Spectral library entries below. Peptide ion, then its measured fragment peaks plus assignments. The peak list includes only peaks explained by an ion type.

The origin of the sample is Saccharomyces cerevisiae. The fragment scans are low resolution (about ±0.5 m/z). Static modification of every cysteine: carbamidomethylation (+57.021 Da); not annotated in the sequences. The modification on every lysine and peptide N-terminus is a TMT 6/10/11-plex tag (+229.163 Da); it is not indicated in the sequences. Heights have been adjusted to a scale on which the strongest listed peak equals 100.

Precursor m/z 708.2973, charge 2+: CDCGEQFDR
390.21,16 (b(1)) | 505.18,91 (b(2)) | 565.13,32 (y(4)) | 665.03,16 (b(3)) | 694.40,24 (y(5))
699.55,76 (precursor-18^2+) | 722.42,10 (b(4)) | 851.24,49 (b(5)) | 911.31,100 (y(7)) | 912.33,7 (y(7) iso1)
979.33,18 (b(6)) | 1026.36,9 (y(8)) | 1126.57,13 (b(7)) | 1241.50,83 (b(8))
Conf.: near certain, 99%

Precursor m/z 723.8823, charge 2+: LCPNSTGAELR
271.18,11 (y(2)-17) | 288.20,100 (y(2)) | 315.19,28 (a(1)) | 343.23,63 (b(1)) | 475.23,29 (a(2))
503.29,79 (b(2)) | 646.32,9 (y(6)) | 697.27,6 (b(4)-17) | 714.31,12 (b(4)) | 714.97,9 (precursor-18^2+)
733.40,18 (y(7)) | 734.31,8 (y(7) iso1) | 801.39,9 (b(5)) | 902.39,12 (b(6)) | 944.46,56 (y(9))
959.46,8 (b(7)) | 1030.44,13 (b(8)) | 1104.43,33 (y(10)) | 1159.47,44 (b(9)) | 1272.53,11 (b(10))
Conf.: near certain, 99%

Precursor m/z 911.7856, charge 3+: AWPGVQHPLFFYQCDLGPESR
487.25,30 (b(2)) | 488.26,18 (y(4)) | 503.16,40 (b(7)^2+) | 545.18,30 (y(5)) | 546.11,10 (y(5) iso1)
551.84,15 (b(8)^2+) | 608.56,46 (b(9)^2+) | 641.35,18 (b(4)) | 658.34,72 (y(6)) | 682.00,58 (b(10)^2+)
740.38,26 (b(5)) | 755.64,61 (b(11)^2+) | 773.29,16 (y(7)) | 836.97,44 (b(12)^2+) | 865.04,76 (y(14)^2+)
868.48,96 (b(6)) | 869.54,14 (b(6) iso1) | 901.24,16 (b(13)^2+) | 924.53,30 (y(15)-18^2+) | 933.48,39 (y(8) or y(15)^2+)
1005.53,89 (b(7)) | 1006.53,23 (b(7) iso1) | 1038.63,100 (b(15)^2+) | 1061.39,30 (y(9)) | 1095.33,43 (b(16)^2+)
1123.86,49 (b(17)^2+ or y(19)^2+) | 1217.18,10 (y(20)^2+) | 1224.44,45 (y(10)) | 1225.37,19 (y(10) iso1) | 1236.48,23 (b(19)^2+)
1280.33,18 (b(20)^2+) | 1371.50,42 (y(11)) | 1518.68,49 (y(12)) | 1728.80,59 (y(14)) | 1729.73,21 (y(14) iso1)
Conf.: near certain, 99%

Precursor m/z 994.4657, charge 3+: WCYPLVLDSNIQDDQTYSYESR
391.12,11 (y(3)) | 524.97,10 (b(6)^2+) | 554.24,12 (y(4)) | 555.38,3 (y(4) iso1) | 576.22,4 (b(2))
641.28,57 (y(5)) | 642.31,15 (y(5) iso1) | 739.32,16 (b(3)) | 740.19,6 (b(3) iso1) | 796.26,74 (b(11)^2+)
804.35,21 (y(6)) | 805.45,7 (y(6) iso1) | 905.41,16 (y(7)) | 906.42,5 (y(7) iso1) | 917.73,5 (b(13)^2+)
949.46,15 (b(5)) | 950.49,7 (b(5) iso1) | 967.36,40 (y(16)^2+) | 1033.58,4 (y(8)) | 1048.49,29 (b(6))
1049.66,20 (b(6) iso1) | 1148.34,9 (y(9)) | 1149.39,5 (y(9) iso1) | 1162.49,100 (b(17)-18^2+) | 1215.04,11 (b(18)^2+)
1263.43,14 (y(10)) | 1264.47,10 (y(10) iso1) | 1276.58,7 (b(8)) | 1277.68,6 (b(8) iso1) | 1360.89,9 (b(20)^2+)
1363.60,4 (b(9)) | 1374.57,6 (y(11)-17) | 1391.53,17 (y(11)) | 1392.51,14 (y(11) iso1) | 1477.77,4 (b(10))
1590.79,9 (b(11)) | 1591.81,10 (b(11) iso1)
Conf.: near certain, 99%